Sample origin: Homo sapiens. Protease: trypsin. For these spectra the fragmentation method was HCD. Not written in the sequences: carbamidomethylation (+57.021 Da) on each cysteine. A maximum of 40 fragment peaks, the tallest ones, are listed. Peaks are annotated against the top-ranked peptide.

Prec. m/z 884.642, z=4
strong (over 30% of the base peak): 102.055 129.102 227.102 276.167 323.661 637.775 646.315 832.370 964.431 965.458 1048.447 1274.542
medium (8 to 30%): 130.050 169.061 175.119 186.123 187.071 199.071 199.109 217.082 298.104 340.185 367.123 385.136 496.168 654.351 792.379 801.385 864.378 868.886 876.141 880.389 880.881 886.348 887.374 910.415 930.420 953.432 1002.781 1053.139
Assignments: 175.119 is y1 +R, 276.167 is y2 +T, 646.315 is y6, 323.661 is y6^2, 832.370 is y8 +GE, 1048.447 is y10 +SE, 1274.542 is y12 +PE, 637.775 is y12^2, 964.431 is y18^2, 187.071 is b2 +EG, 169.061 is b2-H2O, 298.104 is b3-H2O, 385.136 is b4-H2O, 102.055 is a1, 880.389 is precursor-NH3^4, 186.123 is internal GK, 199.071 is internal ES-H2O, 217.082 is internal ES, 227.102 is internal PE, 340.185 is internal PEI
Best match: EGESEM[+15.9949]EGGSEREGKPEIEGKPESEGEPGSETR, probability 90%
Chemical formula: C140H223N41O64S | Calculated monoisotopic mass: 3534.5176 Da | Matched intensity: 63% | Backbone bonds with an ion: 8 of 32 | Stretches of unproven order: E1-G2, E3-K15, P16-K21, P22-E23, S24-E25, G26-E27, P28-E31